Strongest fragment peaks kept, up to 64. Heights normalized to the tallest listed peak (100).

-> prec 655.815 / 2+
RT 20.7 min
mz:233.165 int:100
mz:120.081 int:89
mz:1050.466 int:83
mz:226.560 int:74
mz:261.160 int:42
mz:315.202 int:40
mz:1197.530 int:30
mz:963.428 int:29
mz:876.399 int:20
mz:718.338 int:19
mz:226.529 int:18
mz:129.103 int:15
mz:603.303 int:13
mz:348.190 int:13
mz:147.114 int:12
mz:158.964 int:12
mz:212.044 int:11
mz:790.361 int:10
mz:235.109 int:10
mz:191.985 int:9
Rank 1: IFSSSADSSNPAK 0.99
Formula: C55H87N15O22
Explained intensity: 78%
Protein match: acetylglutamate kinase (FOMPIDRAFT_1025150, S8DVF7)
Neutral mass: 1309.615 Da
Labelled peaks: immonium F 120.081, y1-H2O 129.103, y1 147.114, a2 233.165, b2 261.160, y3 315.202, b3 348.190, y6 603.303, y7 718.338, y9 876.399, y10 963.428, y11 1050.466, y12 1197.530

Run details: Sample from Fomitopsis pinicola. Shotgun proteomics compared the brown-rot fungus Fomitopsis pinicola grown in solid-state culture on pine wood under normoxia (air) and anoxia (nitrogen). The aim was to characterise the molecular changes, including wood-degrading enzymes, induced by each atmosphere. The protein sample was treated with trypsin for digestion. The data come from Orbitrap Exploris 480.